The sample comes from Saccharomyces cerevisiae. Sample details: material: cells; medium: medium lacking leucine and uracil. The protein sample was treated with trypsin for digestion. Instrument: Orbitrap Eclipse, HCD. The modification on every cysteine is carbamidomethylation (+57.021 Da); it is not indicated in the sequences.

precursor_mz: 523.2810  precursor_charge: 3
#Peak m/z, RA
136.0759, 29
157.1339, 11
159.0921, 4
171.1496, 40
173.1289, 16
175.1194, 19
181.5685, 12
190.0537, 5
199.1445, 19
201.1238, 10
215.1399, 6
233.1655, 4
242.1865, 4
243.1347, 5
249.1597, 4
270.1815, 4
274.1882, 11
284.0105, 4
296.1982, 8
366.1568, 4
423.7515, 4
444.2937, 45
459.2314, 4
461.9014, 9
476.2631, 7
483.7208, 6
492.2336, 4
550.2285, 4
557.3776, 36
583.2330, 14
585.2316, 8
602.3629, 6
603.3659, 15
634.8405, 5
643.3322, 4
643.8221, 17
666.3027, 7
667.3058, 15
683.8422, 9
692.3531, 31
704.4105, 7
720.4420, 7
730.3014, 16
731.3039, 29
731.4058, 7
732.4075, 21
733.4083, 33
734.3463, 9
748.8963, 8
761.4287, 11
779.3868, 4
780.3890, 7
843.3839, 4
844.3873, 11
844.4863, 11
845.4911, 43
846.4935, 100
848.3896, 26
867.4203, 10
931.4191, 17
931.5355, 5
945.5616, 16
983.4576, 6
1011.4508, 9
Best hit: ALDRYDNYLK[+42.0106]VR
Chance of being right: 99%
Not ruled out: none found
Elemental formula: C70H110N20O21 | Monoisotopic mass: 1566.8154 Da | Precursor mass error: +3.6 ppm | Neutral mass: 1566.821 Da | Order not fixed by the main ion series: R4-D6
Identified fragments:
  175.1194 y_1
  274.1882 y_2
  444.2937 y_3
  557.3776 y_4
  720.4420 y_5
  634.8405 y_9++
  692.3531 y_10++
  748.8963 y_11++
  734.3463 b_6
  848.3896 b_7
  1011.4508 b_8
  683.8422 y_10-NH3++
  157.1339 a_2
  983.4576 a_8
  550.2285 internal-DRYD
  136.0759 imm Y